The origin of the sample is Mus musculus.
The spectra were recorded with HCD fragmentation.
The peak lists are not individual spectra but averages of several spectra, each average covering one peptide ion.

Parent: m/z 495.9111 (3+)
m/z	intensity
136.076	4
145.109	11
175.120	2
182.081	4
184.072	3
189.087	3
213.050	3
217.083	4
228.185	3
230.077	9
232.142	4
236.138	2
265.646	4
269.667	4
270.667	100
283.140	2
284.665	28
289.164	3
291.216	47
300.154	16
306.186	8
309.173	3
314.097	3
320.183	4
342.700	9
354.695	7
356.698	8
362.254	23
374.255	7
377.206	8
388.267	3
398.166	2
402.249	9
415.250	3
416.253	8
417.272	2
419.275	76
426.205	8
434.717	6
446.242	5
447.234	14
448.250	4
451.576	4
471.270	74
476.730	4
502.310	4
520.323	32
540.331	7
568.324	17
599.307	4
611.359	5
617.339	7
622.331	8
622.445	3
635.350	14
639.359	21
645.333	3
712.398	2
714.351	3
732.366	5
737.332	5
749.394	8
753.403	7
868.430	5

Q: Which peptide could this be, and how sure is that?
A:
* (itraq4)-SGLS(ph)PANDTGAK(itraq4) (99%)

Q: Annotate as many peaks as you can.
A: 145.11 cleaved tag, 189.09 int DT-CO, 217.08 int DT, 230.08 int ND, 232.14 b1, 283.14 int PAN, 289.16 b2, 291.22 y1, 309.17 y5-H2O²⁺, 362.25 y2, 374.26 a3, 398.17 int PAND, 402.25 b3, 419.28 y3, 471.27 b4-H3PO4, 502.31 y4-H2O, 520.32 y4, 568.32 b5-H3PO4, 617.34 y5-H2O, 635.35 y5, 639.36 b6-H3PO4, 732.37 y6-NH3, 737.33 b6, 749.39 y6, 753.40 b7-H3PO4, 868.43 b8-H3PO4

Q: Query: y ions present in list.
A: y1, y2, y3, y4, y5 and y6.